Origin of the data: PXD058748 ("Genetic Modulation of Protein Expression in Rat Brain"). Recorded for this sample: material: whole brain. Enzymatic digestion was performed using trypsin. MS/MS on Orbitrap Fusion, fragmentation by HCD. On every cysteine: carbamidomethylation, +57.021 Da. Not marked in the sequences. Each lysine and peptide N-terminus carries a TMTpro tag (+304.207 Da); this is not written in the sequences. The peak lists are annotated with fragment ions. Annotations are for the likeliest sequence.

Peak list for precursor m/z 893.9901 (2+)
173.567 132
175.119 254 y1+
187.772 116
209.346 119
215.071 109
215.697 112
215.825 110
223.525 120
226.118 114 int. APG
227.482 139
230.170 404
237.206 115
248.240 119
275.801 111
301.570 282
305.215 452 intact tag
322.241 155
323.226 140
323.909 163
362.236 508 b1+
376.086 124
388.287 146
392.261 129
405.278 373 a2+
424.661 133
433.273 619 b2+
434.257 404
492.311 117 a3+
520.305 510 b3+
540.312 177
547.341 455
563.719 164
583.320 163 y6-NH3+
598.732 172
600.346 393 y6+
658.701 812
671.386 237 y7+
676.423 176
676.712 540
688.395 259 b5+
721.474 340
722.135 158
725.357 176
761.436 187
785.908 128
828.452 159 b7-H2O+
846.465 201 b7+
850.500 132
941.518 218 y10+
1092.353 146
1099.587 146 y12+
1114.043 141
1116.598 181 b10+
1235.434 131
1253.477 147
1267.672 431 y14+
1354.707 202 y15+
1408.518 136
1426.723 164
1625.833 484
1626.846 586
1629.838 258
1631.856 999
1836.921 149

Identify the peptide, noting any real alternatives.
GASPASAAAQAPGASLR
ID confidence: 99%
Could also be: n/a

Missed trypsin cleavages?
No site was missed.